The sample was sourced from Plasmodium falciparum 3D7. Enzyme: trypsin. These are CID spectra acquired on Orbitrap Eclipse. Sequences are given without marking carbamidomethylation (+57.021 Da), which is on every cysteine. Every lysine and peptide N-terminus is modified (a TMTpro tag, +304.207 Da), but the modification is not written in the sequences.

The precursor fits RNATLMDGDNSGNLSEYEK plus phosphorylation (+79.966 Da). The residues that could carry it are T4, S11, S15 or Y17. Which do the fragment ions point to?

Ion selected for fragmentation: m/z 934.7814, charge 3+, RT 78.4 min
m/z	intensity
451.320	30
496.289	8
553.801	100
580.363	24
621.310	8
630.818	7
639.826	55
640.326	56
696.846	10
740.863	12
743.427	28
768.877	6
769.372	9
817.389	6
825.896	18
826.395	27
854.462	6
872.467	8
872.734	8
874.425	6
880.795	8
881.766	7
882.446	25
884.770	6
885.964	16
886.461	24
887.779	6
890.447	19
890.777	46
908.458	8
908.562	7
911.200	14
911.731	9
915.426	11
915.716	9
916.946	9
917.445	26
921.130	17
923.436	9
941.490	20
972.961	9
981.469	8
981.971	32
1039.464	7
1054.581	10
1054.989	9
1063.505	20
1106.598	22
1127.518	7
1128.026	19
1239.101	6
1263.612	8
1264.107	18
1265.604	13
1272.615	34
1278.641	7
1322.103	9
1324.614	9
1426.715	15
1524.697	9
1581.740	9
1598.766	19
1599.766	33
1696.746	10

Localized to S15: RNATLMDGDNSGNLS[Phospho]EYEK. The assignment to S15 agrees with y3 at 743.427 and y4 at 872.467, while the assignment to Y17 does not. S15, not S11, is consistent with b13^2 at 825.896, b14^2 at 882.446 and y5 at 1039.464. A fit to b7^2 at 553.801, b9^2 at 639.826 and b14^2 at 882.446 is obtained with S15 and not with T4.

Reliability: very high, 99%
Peak assignments: 451.320 y1; 496.289 b6^2; 553.801 b7^2; 580.363 y2; 630.818 b9-H2O^2; 639.826 b9^2; 640.326 b9^2+i; 696.846 b10^2; 743.427 y3; 768.877 b12^2; 769.372 b12^2+i; 817.389 b13-NH3^2; 825.896 b13^2; 826.395 b13^2+i; 854.462 y4-H2O; 872.467 y4; 882.446 b14^2; 916.946 b15-H3PO4^2; 941.490 y5-H3PO4; 981.469 b16-H3PO4^2; 1039.464 y5; 1054.581 y6-H3PO4; 1106.598 b7; 1127.518 b18-H3PO4^2; 1278.641 b9; 1426.715 y10-H3PO4; 1524.697 y10; 1598.766 y12-H3PO4; 1599.766 y12-H3PO4+i; 1696.746 y12